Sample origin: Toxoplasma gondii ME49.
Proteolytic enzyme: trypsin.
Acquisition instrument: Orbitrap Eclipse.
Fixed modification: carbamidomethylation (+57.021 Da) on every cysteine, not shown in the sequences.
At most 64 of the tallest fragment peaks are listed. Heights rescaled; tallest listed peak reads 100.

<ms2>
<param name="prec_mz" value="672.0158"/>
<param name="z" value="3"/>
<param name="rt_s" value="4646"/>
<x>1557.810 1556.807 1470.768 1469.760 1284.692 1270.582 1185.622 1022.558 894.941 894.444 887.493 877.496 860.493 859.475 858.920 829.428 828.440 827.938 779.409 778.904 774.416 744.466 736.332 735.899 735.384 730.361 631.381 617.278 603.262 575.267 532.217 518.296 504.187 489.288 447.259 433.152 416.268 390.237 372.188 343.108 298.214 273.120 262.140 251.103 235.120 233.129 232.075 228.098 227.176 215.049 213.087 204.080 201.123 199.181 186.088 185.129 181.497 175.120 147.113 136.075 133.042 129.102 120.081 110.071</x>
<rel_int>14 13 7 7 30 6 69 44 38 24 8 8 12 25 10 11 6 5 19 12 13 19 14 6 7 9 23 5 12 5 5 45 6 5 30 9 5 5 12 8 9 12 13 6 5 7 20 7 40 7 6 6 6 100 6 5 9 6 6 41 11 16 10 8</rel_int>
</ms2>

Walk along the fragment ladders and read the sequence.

For precursor m/z 672.0158 and charge 3+: neutral mass 2013.026 Da.

The y-ion series, read from the C-terminus, with a start of 19.018 (water plus a proton):
y1 147.113: +128.095 = K
y2 262.140: +115.027 = D
y3 390.237: +128.097 = K
y4 447.259: +57.022 = G
y5 518.296: +71.037 = A
y6 631.381: +113.085 = L/I
y7 744.466: +113.085 = L/I
y9 1022.558: +278.092 = maybe D + Y, or F + M, or M + M(+15.99); order not shown
y10 1185.622: +163.064 = Y
y11 1284.692: +99.070 = V
y13 1469.760: +185.068 = maybe A + N, or G + Q; order not shown
y14 1556.807: +87.047 = S
From the last y ion to the whole peptide (MH+): 457.23 = an unassigned stretch

We read the b series from the N-terminus, starting from a proton (1.007):
b2 227.176: +226.169 = maybe L/I + L/I
b3 298.214: +71.038 = A
b? 730.361: +432.147 = an unassigned stretch
b? 829.428: +99.067 = V
b? 1270.582: +441.154 = an unassigned stretch

Joining the ladders at b 298.214 and y 1556.807: 160.02 = C(+57.02)

Combined: [226.169 Da]ACS[185.068 Da]VY[278.092 Da]LLAGKDK. These steps give only the mass of each gap. Any L could be I.

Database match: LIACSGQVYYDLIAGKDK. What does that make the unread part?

- LI: calculated 226.168, observed 226.169
- GQ: calculated 185.080, observed 185.068
- YD: calculated 278.090, observed 278.092
The peptide's calculated mass is 2013.024 Da.

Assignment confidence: 99%
Identified fragments: 129.102 -> y1-H2O | 133.042 -> imm(C(cam)) | 136.075 -> imm(Y) | 147.113 -> y1 | 185.129 -> int IA | 186.088 -> int GQ | 199.181 -> a2 | 204.080 -> int AC-CO | 227.176 -> b2 | 232.075 -> int AC | 262.140 -> y2 | 273.120 -> int SGQ | 298.214 -> b3 | 372.188 -> int SGQV | 390.237 -> y3 | 433.152 -> int CSGQ | 447.259 -> y4 | 518.296 -> y5 | 631.381 -> y6 | 730.361 -> b7 | 735.384 -> y13++ | 744.466 -> y7 | 778.904 -> y14++ | 779.409 -> y14++ isotope | 829.428 -> b8 | 858.920 -> y15++ | 894.444 -> y16++ | 894.941 -> y16++ isotope | 1022.558 -> y9 | 1185.622 -> y10 | 1270.582 -> b11 | 1284.692 -> y11 | 1469.760 -> y13 | 1470.768 -> y13 isotope | 1556.807 -> y14 | 1557.810 -> y14 isotope